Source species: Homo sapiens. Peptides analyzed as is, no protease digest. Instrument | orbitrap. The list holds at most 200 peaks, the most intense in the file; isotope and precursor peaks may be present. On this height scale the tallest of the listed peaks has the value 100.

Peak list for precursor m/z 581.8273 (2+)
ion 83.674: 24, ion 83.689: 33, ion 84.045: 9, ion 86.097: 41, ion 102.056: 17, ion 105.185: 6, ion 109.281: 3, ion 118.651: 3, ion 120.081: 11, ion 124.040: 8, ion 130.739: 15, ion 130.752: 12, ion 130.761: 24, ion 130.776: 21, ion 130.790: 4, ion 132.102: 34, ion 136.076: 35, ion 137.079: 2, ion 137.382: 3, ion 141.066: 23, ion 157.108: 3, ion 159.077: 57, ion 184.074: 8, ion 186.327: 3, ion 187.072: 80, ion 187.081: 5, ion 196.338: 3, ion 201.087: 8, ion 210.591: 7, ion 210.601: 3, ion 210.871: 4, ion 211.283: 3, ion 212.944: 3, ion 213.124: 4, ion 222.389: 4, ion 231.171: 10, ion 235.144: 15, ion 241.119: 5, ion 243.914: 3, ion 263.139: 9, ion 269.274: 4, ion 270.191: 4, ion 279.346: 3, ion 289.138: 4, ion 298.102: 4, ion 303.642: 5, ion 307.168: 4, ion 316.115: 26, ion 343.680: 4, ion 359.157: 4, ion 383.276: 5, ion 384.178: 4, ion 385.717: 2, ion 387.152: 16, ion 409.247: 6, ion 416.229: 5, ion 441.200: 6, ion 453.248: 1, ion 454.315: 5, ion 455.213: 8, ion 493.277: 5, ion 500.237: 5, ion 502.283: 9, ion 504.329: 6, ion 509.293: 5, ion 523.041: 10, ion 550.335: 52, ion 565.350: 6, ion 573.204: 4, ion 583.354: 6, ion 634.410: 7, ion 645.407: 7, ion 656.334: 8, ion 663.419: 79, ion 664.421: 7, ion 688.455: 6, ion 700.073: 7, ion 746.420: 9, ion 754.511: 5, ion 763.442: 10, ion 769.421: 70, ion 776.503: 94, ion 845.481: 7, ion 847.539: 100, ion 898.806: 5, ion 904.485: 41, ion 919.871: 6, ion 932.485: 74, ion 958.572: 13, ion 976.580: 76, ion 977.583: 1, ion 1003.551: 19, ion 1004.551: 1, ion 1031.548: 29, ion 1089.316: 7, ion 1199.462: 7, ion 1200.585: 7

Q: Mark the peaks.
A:
- 132.102: y1
- 231.171: y2
- 550.335: y4
- 663.419: y5
- 776.503: y6
- 847.539: y7
- 976.580: y8
- 187.072: b2
- 316.115: b3
- 387.152: b4
- 500.237: b5
- 769.421: b7
- 932.485: b8
- 1031.548: b9
- 958.572: y8-H2O
- 298.102: b3-H2O
- 159.077: a2
- 359.157: a4
- 904.485: a8
- 1003.551: a9
- 201.087: EA internal
- 235.144: YV-CO internal
- 263.139: YV internal
- 270.191: LR internal
- 383.276: LLR internal
- 454.315: ALLR internal
- 84.045: imm E-H2O
- 86.097: imm L/I
- 102.056: imm E
- 136.076: imm Y
- 137.079: imm Y iso1
- 664.421: y5 iso1
- 977.583: y8 iso1
- 1004.551: a9 iso1

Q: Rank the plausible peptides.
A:
1. GEEALLRYVL [0.99]

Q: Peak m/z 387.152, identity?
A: That peak, m/z 387.152, is b4: the first 4 residues (GEEA), charge 1+.

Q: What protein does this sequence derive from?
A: SEC14-like protein 1 (SEC14L1, Q92503), residues 359 to 368.

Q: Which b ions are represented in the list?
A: b2, b3, b4, b5, b7, b8 and b9.

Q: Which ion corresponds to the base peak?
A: The ion observed at m/z 847.539 is y7. It represents the last 7 residues (ALLRYVL), charge 1+.